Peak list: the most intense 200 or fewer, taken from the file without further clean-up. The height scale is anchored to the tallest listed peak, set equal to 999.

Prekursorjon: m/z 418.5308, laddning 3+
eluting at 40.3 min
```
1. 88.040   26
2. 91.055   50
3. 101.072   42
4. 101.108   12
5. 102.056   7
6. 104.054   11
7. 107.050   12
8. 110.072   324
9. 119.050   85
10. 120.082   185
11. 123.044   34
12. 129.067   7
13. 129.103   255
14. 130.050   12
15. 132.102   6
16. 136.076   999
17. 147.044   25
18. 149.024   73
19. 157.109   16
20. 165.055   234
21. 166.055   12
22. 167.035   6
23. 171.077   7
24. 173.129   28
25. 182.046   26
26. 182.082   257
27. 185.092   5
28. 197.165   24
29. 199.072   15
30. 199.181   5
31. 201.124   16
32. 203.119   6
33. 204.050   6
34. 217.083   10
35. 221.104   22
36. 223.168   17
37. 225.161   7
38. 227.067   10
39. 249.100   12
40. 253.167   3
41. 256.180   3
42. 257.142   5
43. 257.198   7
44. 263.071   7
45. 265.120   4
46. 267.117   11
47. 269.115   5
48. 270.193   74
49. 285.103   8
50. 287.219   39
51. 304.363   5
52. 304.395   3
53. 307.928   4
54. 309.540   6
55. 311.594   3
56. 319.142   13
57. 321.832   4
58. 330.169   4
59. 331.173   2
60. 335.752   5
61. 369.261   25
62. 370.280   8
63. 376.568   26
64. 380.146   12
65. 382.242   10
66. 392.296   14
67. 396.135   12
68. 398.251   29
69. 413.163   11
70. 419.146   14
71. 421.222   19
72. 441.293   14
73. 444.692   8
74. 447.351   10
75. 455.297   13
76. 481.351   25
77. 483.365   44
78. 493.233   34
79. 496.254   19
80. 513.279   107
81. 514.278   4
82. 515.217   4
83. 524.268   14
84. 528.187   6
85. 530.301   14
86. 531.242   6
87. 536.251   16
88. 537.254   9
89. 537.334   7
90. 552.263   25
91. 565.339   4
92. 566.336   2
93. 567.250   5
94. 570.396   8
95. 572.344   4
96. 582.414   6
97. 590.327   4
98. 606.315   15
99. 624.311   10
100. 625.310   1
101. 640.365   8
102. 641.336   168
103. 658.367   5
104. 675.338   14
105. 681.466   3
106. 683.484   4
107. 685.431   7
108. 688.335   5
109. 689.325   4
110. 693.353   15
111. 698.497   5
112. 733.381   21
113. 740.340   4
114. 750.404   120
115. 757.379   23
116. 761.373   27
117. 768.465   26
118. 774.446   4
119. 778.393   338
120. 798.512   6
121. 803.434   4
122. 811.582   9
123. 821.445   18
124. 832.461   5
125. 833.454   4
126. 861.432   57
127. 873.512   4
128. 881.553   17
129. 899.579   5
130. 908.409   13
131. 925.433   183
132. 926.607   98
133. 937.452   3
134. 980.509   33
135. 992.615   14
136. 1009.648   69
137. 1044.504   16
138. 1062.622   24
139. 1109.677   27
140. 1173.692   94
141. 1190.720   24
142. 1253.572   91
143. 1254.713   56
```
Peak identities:
  182.08 y1+
  270.19 b2+
  398.25 b3+
  513.28 b4+
  257.14 b4++
  641.34 b5+
  778.39 b6+
  925.43 b7+
  253.17 b2-NH3+
  496.25 b4-NH3+
  624.31 b5-NH3+
  761.37 b6-NH3+
  861.43 b7-CH4SO+
  908.41 b7-NH3+
  750.40 a6+
  1253.57 prec+
  285.10 int. HM[+15.9949]
  413.16 int. QHM[+15.9949]
  528.19 int. DQHM[+15.9949]
  88.04 imm(D)
  101.07 imm(Q)
  104.05 imm(M)
  110.07 imm(H)
  120.08 imm(F)
  136.08 imm(Y)
  514.28 b4+ iso1
  625.31 b5-NH3+ iso1
Assignment: RLQDQHM[+15.9949]FY [confident]
Precursor error: +3.7 ppm | Explained intensity: 58% | Cleavages seen: 7 of 8 | Protein match: Solute carrier family 25 member 32 (SLC25A32, Q9H2D1) | Residues: 251-259 | Observed mass: 1252.571 Da | Residues whose order the peaks leave open: R1-L2

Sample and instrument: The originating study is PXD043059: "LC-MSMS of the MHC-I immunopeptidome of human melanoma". Material from Homo sapiens was analysed. Conditions of this sample: extract: MHC class I immunoprecipitated peptides. Prep note: protease digestion skipped. Instrument = orbitrap.